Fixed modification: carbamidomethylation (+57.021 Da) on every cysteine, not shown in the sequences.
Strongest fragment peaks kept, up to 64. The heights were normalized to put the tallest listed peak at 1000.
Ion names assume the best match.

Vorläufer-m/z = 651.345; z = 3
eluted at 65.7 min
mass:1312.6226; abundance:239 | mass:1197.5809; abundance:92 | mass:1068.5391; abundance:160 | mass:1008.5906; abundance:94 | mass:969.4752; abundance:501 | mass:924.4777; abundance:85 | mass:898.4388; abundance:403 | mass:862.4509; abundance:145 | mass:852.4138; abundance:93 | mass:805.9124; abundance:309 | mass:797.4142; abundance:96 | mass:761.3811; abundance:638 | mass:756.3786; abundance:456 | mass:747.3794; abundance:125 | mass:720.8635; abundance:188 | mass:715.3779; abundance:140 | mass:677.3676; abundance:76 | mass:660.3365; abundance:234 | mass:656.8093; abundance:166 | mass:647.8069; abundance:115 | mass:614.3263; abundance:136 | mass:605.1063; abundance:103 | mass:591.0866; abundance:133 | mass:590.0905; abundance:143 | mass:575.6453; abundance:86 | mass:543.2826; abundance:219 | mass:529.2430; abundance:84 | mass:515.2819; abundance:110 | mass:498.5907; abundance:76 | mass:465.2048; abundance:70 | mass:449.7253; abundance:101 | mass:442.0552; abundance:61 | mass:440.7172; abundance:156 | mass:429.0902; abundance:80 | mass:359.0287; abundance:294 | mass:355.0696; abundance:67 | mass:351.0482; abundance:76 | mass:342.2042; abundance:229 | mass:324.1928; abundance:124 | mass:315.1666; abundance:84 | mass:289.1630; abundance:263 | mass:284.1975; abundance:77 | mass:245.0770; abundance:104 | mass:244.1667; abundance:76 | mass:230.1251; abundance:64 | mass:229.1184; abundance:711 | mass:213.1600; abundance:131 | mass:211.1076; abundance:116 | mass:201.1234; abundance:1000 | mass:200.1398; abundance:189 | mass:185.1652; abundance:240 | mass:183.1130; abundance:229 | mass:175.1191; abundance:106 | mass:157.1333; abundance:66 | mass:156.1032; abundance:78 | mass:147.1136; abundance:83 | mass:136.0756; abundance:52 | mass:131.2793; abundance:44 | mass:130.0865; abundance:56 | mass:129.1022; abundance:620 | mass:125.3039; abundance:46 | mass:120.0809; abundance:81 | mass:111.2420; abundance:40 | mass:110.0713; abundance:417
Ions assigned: 175.1191 = y1 +R, 289.1630 = y2 +N, 660.3365 = y5 +LT(fo)E, 761.3811 = y6 +T, 898.4388 = y7 +H, 449.7253 = y7²⁺, 969.4752 = y8 +A, 1068.5391 = y9 +V, 1197.5809 = y10 +E, 1312.6226 = y11 +D, 656.8093 = y11²⁺, 720.8635 = y12²⁺ +K, 756.3786 = y13²⁺ +A, 805.9124 = y14²⁺ +V, 862.4509 = y15²⁺ +I, 229.1184 = b2 +EV, 342.2042 = b3 +I, 529.2430 = y4-H2O, 440.7172 = y7-H2O²⁺, 647.8069 = y11-H2O²⁺, 747.3794 = y13-H2O²⁺, 211.1076 = b2-H2O, 324.1928 = b3-H2O, 201.1234 = a2, 185.1652 = int(VI-CO), 200.1398 = int(AK), 213.1600 = int(VI), 245.0770 = int(DE), 284.1975 = int(IVA), 315.1666 = int(AKD), 110.0713 = imm H
ID: EVIVAKDEVAHTLT(fo)ENR, 0.85
Chemical formula: C83H138N24O30
From protein: RAC-alpha serine/threonine-protein kinase (AKT1, P31749)
Position in protein: 184-200
Taxon: Homo sapiens
Observed mass: 1951.013 Da

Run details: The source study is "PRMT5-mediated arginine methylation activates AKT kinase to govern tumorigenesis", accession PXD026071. The analysed material came from Homo sapiens. Digestion enzyme: trypsin. The fragmentation method was HCD, and the measurements were made on Orbitrap Fusion Lumos.